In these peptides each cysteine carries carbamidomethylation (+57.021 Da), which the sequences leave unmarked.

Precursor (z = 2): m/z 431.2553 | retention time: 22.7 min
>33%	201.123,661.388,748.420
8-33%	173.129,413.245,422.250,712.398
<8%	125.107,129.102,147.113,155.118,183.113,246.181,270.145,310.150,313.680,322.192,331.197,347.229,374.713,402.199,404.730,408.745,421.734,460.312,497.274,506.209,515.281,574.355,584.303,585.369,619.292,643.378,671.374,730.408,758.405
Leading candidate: LSSNITVK
Posterior probability: 99%
PTMs: none
Molecular formula: C37H68N10O13
Calculated mass: 860.4967 Da
Matched intensity: 85%
Neutral mass: 860.496 Da
Order taken from the database: none
Fragment annotation:
ion	m/z
y7+	748.420
y6+	661.388
b2+	201.123
a2+	173.129
prec-H2O++	422.250
y3+	347.229
y6-H2O++	322.192
y5+	574.355
y7-H2O+	730.408
y1+	147.113
y4+	460.312
b3-H2O+	270.145
b2-H2O+	183.113
y2+	246.181
y6-H2O+	643.378
y7++	374.713
b5+	515.281
y6++	331.197
y1-H2O+	129.102
b4+	402.199
b5-H2O+	497.274

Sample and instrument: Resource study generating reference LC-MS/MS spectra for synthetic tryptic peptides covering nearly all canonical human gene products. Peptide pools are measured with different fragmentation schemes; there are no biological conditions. Experimental condition: run type: standard. Tandem mass spectra were obtained by HCD. Source: synthetic peptides.